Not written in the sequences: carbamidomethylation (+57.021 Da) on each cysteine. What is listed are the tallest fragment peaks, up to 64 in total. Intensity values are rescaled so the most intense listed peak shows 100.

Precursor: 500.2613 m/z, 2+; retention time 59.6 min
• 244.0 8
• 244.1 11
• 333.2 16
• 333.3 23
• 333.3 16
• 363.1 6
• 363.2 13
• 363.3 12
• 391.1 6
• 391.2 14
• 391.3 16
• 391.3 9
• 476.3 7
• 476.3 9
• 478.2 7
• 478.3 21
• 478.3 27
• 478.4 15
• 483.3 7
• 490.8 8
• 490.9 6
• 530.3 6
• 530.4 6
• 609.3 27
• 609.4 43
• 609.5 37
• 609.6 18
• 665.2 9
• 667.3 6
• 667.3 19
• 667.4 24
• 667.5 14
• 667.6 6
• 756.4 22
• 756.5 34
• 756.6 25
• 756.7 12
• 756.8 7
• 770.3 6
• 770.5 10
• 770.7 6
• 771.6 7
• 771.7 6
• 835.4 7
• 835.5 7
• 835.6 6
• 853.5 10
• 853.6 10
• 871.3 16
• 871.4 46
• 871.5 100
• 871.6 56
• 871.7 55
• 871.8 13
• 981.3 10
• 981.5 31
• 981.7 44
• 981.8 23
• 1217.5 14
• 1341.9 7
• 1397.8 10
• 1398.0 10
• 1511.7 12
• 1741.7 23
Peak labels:
mz,ion
333.3,y3+ +SVK
609.4,y5+ +IY
756.5,y6+ +F
871.5,y7+ +D
244.1,b3+ +GAD
391.3,b4+ +F
667.4,b6+ +IY
853.5,b8+ +SV
478.3,y4-H2O+
835.5,b8-H2O+
363.2,a4+
476.3,a5+
Peptide call: GADFIYSVK (probable)
Modifications: none
Molecular formula: C47H70N10O14
Monoisotopic mass: 998.5073 Da
Share of listed intensity explained: 28%
Precursor neutral mass: 998.508 Da
Residues the ladder does not order: G1-A2, I5-Y6, S7-V8

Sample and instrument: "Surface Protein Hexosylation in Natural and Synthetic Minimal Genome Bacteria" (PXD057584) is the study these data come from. Organisms in this study: Mycoplasmoides genitalium G37 and Mycoplasma mycoides subsp. capri str. GM12. Sample details: strain: JCVI-Syn3A; material: membrane-enriched cell fraction; genotype: synthetic minimal genome; medium: SP4 medium with 3 mg/mL maltose; time: stationary phase; extract: trypsin/Lys-C digest, C18 cleanup. Digestion of the proteins employed trypsin. MS instrument: LTQ Orbitrap Velos Pro. MS2 resolution: low (0.5 m/z tolerance).